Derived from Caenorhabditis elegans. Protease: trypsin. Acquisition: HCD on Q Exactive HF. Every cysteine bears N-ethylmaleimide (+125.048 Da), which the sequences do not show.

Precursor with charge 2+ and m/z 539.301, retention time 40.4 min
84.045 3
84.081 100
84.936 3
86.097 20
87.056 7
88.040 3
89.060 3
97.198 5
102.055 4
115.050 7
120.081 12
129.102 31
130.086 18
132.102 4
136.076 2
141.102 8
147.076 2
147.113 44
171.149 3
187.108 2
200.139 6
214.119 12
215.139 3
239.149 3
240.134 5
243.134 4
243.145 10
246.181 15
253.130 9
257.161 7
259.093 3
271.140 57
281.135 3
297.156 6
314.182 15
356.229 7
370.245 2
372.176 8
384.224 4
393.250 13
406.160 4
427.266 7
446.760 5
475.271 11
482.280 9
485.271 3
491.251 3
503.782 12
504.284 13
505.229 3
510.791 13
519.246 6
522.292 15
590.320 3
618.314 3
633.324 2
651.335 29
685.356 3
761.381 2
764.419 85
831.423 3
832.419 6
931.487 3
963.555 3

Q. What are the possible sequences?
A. AK[GG]IEEFVK
Assignment confidence: confident, 99%

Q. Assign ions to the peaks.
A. 84.045 [immonium E-H2O], 84.081 [immonium K-NH3], 86.097 [immonium L/I], 102.055 [immonium E], 120.081 [immonium F], 129.102 [y1-H2O], 130.086 [y1-NH3], 147.113 [y1], 215.139 [internal IE-CO], 243.134 [internal IE], 246.181 [y2], 259.093 [internal EE], 297.156 [b2-NH3], 314.182 [b2], 356.229 [internal K[GG]I], 372.176 [internal IEE], 393.250 [y3], 406.160 [internal EEF], 427.266 [b3], 485.271 [internal K[GG]IE], 503.782 [y7++], 504.284 [y4-H2O], 505.229 [internal EEFV], 519.246 [internal IEEF], 522.292 [y4], 633.324 [y5-H2O], 651.335 [y5], 685.356 [b5], 764.419 [y6], 832.419 [b6], 931.487 [b7]

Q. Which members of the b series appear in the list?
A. b2, b3, b5, b6 and b7.

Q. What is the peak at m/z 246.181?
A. The peak at m/z 246.181 is y2: the last 2 residues (VK), charge 1+.

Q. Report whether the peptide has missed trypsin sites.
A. None were missed.